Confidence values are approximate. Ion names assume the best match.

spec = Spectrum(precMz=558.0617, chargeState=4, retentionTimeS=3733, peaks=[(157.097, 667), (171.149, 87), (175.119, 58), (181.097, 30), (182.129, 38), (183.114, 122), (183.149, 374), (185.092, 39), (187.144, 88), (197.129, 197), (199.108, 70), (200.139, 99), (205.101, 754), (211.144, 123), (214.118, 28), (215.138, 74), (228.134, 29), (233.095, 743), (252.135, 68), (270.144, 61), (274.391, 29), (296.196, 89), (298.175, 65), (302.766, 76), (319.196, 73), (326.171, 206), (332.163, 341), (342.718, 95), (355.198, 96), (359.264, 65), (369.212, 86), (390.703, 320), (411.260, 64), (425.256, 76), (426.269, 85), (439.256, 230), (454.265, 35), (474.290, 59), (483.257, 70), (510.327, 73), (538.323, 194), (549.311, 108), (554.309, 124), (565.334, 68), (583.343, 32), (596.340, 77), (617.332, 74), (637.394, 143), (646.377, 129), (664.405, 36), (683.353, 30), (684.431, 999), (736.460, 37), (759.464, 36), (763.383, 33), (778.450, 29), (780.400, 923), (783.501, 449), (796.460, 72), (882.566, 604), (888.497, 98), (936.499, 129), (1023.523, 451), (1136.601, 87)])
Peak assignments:
y1: 175.119
y3: 425.256
y4: 554.309
y5: 683.353
y6: 780.400
y6 2+: 390.703
y8: 936.499
y9: 1023.523
y10: 1136.601
y11 2+: 617.332
b2: 215.138
b4: 411.260
b6: 583.343
b8: 796.460
y6-NH3: 763.383
b2-H2O: 197.129
b3-H2O: 296.196
b6-H2O: 565.334
b7-H2O: 664.405
b8-H2O: 778.450
a2: 187.144
int. PTA-H2O: 252.135
int. PTA: 270.144
int. TVP: 298.175
int. VPE: 326.171
int. PISG: 355.198
int. VPTA: 369.212
int. PISGV: 454.265
int. PTAVN: 483.257
int. PTAVNL: 596.340
Putative peptide: ITVPTAVNLSPISGVPEEHIR
P(correct): 99%
Formula: C99H165N27O31 | Calculated mass: 2228.2165 Da | Intensity explained: 35% | Bond coverage: 13 of 20 | Observed mass: 2228.218 Da | Residues whose order the peaks leave open: I1-T2, V3-P4, T5-A6, V7-N8, L9-S10, G14-V15, H19-I20

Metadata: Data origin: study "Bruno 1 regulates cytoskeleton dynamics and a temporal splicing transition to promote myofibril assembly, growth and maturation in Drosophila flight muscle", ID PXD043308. The sample derives from Drosophila melanogaster. Sample conditions: material: flight muscle. The digest was prepared with trypsin. Spectra were recorded on Q Exactive HF using HCD fragmentation.